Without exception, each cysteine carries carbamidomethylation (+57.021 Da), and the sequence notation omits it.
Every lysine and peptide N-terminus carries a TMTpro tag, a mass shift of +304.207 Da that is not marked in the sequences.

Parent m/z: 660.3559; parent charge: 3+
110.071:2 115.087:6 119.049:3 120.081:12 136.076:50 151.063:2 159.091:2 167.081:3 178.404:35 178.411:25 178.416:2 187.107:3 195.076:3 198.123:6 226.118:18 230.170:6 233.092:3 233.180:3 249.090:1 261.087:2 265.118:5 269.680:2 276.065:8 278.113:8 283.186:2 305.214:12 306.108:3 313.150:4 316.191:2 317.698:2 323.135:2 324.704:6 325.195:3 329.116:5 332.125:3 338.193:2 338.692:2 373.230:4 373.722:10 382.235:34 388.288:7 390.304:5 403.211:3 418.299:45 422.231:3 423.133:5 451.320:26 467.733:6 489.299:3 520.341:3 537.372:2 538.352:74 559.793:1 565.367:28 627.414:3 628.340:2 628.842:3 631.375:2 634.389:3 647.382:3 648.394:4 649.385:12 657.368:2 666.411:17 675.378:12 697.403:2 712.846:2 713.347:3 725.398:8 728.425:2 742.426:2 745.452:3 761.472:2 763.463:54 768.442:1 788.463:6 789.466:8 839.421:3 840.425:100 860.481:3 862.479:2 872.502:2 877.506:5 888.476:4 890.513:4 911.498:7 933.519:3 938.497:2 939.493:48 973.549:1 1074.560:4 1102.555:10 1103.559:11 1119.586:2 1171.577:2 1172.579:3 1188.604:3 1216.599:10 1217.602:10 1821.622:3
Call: LFCDVYNPQSK (confident)
Modifications: only the fixed ones
Monoisotopic mass: 1978.0479 Da
Precursor error: -1.0 ppm
Bonds covered: 10 of 10
Source protein: CXXC-type zinc finger protein 1 (CXXC1, Q9P0U4)
Location: 529-539
Organism: Homo sapiens
Peak identities: 120.081 imm(F), 136.076 imm(Y), 198.123 int. PQ-28, 226.118 int. PQ, 269.680 y2^2, 276.065 int. CD, 278.113 int. YN, 305.214 tag ion, 313.150 int. PQS, 324.704 y3-18^2, 325.195 y3-17^2, 373.230 y4-18^2, 373.722 y4-17^2, 382.235 y4^2, 390.304 a1, 418.299 b1, 423.133 int. FCD, 451.320 y1, 520.341 y2-18, 537.372 a2, 538.352 y2, 565.367 b2, 648.394 y3-18, 649.385 y3-17, 666.411 y3, 697.403 a3, 725.398 b3, 745.452 y4-18, 763.463 y4, 840.425 b4, 860.481 y5-17, 877.506 y5, 911.498 a5, 939.493 b5, 1074.560 a6, 1102.555 b6, 1103.559 b6 13C, 1188.604 a7, 1216.599 b7, 1217.602 b7 13C

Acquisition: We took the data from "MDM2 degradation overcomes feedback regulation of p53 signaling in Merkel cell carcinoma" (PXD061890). Sample source (organism): Homo sapiens. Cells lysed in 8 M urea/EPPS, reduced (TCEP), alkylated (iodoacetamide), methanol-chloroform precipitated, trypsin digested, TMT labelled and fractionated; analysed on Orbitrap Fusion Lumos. The protease here was trypsin. Data were collected with HCD fragmentation on Orbitrap Fusion Lumos.